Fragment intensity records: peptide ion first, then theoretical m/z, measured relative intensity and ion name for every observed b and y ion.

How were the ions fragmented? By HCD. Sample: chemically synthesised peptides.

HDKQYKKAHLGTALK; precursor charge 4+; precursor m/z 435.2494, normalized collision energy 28
147.113|37 (y1)
253.093|24 (b2)
255.127|3 (b4(2+))
260.197|8 (y2)
301.697|13 (y6(2+))
331.234|5 (y3)
336.659|4 (b5(2+))
356.229|1 (y10(3+))
379.537|52 (b9(3+))
381.188|8 (b3)
400.706|10 (b6(2+))
405.745|3 (y8(2+))
410.584|2 (y11(3+))
417.232|71 (b10(3+))
432.282|10 (y4)
436.239|15 (b11(3+))
453.270|1 (y12(3+))
464.754|1 (b7(2+))
469.793|11 (y9(2+))
469.921|25 (b12(3+))
489.303|56 (y5)
493.600|100 (b13(3+))
495.968|15 (y13(3+))
500.272|7 (b8(2+))
509.247|3 (b4)
531.295|32 (b14(3+))
533.840|10 (y10(2+))
534.310|23 (y14(3+))
568.802|35 (b9(2+))
602.387|19 (y6)
615.372|7 (y11(2+))
625.344|2 (b10(2+))
653.854|3 (b11(2+))
672.310|3 (b5)
679.401|3 (y12(2+))
704.378|3 (b12(2+))
739.446|1 (y7)
739.897|30 (b13(2+))
800.405|1 (b6)
810.483|2 (y8)
938.578|1 (y9)
999.537|1 (b8)

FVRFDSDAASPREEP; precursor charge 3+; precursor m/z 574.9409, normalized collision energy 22
116.071|42 (y1)
247.144|3 (b2)
314.158|18 (y5(2+))
357.674|28 (y6(2+))
376.690|2 (b6(2+))
393.193|13 (y7(2+))
403.245|1 (b3)
428.712|6 (y8(2+))
434.203|26 (b7(2+))
469.722|61 (b8(2+))
505.241|40 (b9(2+))
530.257|2 (y4)
548.757|31 (b10(2+))
627.310|100 (y5)
665.341|4 (b5)
675.333|1 (b12(2+))
714.342|84 (y6)
738.839|5 (y13(2+))
739.855|6 (b13(2+))
752.373|5 (b6)
785.379|39 (y7)
788.374|1 (y14(2+))
804.376|92 (b14(2+))
856.416|5 (y8)
867.400|27 (b7)
938.437|34 (b8)
1009.474|19 (b9)
1096.506|3 (b10)

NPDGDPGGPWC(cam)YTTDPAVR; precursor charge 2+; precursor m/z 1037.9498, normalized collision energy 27
175.119|10 (y1)
212.103|12 (b2)
327.130|3 (b3)
384.151|7 (b4)
442.277|100 (y4)
499.178|54 (b5)
557.304|7 (y5)
596.231|4 (b6)
653.253|5 (b7)
658.352|5 (y6)
683.316|7 (y11(2+))
710.274|10 (b8)
711.827|3 (y12(2+))
759.400|13 (y7)
788.864|83 (y14(2+))
874.888|6 (y16(2+))
922.463|11 (y8)
980.928|31 (y18(2+))
993.406|6 (b10)
1082.494|15 (y9)
1153.437|4 (b11)
1316.500|4 (b12)
1365.626|20 (y11)
1422.647|10 (y12)
1479.669|6 (y13)
1576.721|52 (y14)
1633.622|9 (b15)
1748.770|5 (y16)
1863.797|3 (y17)

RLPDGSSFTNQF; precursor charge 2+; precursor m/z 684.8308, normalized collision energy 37
166.086|25 (y1)
270.192|37 (b2)
294.145|11 (y2)
313.666|1 (b6(2+))
367.245|2 (b3)
408.188|1 (y3)
430.717|1 (b8(2+))
481.241|9 (b9(2+))
482.272|100 (b4)
538.262|5 (b10(2+))
539.294|22 (b5)
602.291|5 (b11(2+))
626.326|34 (b6)
713.358|91 (b7)
860.426|63 (b8)
961.474|39 (b9)
1075.517|40 (b10)
1203.575|3 (b11)

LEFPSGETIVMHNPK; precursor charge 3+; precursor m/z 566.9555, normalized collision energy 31
147.113|4 (y1)
243.134|85 (b2)
244.166|23 (y2)
248.137|1 (y4(2+))
313.658|2 (y5(2+))
358.208|14 (y3)
363.192|3 (y6(2+))
390.202|4 (b3)
419.734|2 (y7(2+))
470.258|3 (y8(2+))
487.255|1 (b4)
495.267|12 (y4)
534.779|1 (y9(2+))
563.290|9 (y10(2+))
606.806|19 (y11(2+))
626.308|19 (y5)
631.309|1 (b6)
655.332|100 (y12(2+))
725.376|24 (y6)
728.350|1 (b13(2+))
728.866|48 (y13(2+))
793.388|3 (y14(2+))
838.460|7 (y7)
861.399|1 (b8)
939.508|11 (y8)
974.483|1 (b9)
1068.551|2 (y9)
1125.572|7 (y10)
1204.592|1 (b11)
1212.604|9 (y11)
1309.657|2 (y12)

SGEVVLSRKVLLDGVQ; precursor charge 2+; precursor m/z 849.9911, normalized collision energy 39
145.061|27 (b2)
147.076|51 (y1)
246.145|7 (y2)
274.103|100 (b3)
303.166|1 (y3)
373.172|40 (b4)
418.193|1 (y4)
436.266|1 (y8(2+))
472.240|10 (b5)
478.780|1 (b9(2+))
514.317|3 (y9(2+))
528.314|5 (b10(2+))
531.277|1 (y5)
584.856|2 (b11(2+))
585.324|2 (b6)
641.398|1 (b12(2+))
644.361|1 (y6)
672.356|1 (b7)
698.912|1 (b13(2+))
727.422|1 (b14(2+))
828.457|5 (b8)
871.525|1 (y8)
956.552|10 (b9)
1027.626|9 (y9)
1055.621|5 (b10)
1114.658|5 (y10)
1168.705|5 (b11)
1227.742|7 (y11)
1281.789|3 (b12)
1326.810|6 (y12)
1396.816|8 (b13)
1425.879|3 (y13)
1453.837|5 (b14)
1552.906|1 (b15)

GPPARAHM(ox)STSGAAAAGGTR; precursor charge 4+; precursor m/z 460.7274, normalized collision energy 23
155.081|1 (b2)
167.098|1 (y3(2+))
175.119|1 (y1)
195.608|1 (y4(2+))
231.127|12 (y5(2+))
266.646|5 (y6(2+))
276.167|1 (y2)
302.164|1 (y7(2+))
333.188|11 (y3)
390.210|70 (y4)
413.196|2 (b13(3+))
417.706|1 (b8(2+))
436.875|4 (b14(3+))
460.233|2 (y11(2+))
460.554|4 (b15(3+))
461.247|59 (y5)
484.233|1 (b16(3+))
503.241|1 (b17(3+))
511.745|1 (b10(2+))
532.284|14 (y6)
555.261|1 (b11(2+))
562.609|3 (y18(3+))
583.772|10 (b12(2+))
603.321|2 (y7)
619.291|59 (b13(2+))
645.796|3 (y14(2+))
654.809|100 (b14(2+))
681.315|2 (y15(2+))
687.369|1 (b7)
690.328|56 (b15(2+))
725.846|2 (b16(2+))
834.404|1 (b8)

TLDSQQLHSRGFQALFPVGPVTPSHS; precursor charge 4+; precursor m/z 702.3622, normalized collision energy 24
214.100|1 (y4(2+))
215.139|4 (b2)
243.109|2 (y2)
330.141|2 (y3)
362.685|21 (y7(2+))
391.196|19 (y8(2+))
427.194|17 (y4)
489.256|35 (y10(2+))
500.251|2 (b13(3+))
523.930|3 (b14(3+))
528.241|17 (y5)
561.625|5 (b15(3+))
562.790|6 (y11(2+))
610.648|3 (b16(3+))
627.310|6 (y6)
642.999|2 (b17(3+))
724.362|23 (y7)
749.873|4 (b13(2+))
781.384|38 (y8)
785.392|32 (b14(2+))
786.399|9 (b7)
794.085|2 (b22(3+))
841.934|67 (b15(2+))
864.770|2 (y24(3+))
880.452|6 (y9)
902.465|3 (y25(3+))
915.468|100 (b16(2+))
923.458|1 (b8)
963.995|2 (b17(2+))
977.505|14 (y10)
1013.529|18 (b18(2+))
1042.040|15 (b19(2+))
1124.573|1 (y11)

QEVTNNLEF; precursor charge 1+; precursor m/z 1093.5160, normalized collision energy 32
258.108|100 (b2)
357.177|71 (b3)
458.225|21 (b4)
572.267|35 (b5)
686.310|19 (b6)
737.346|26 (y6)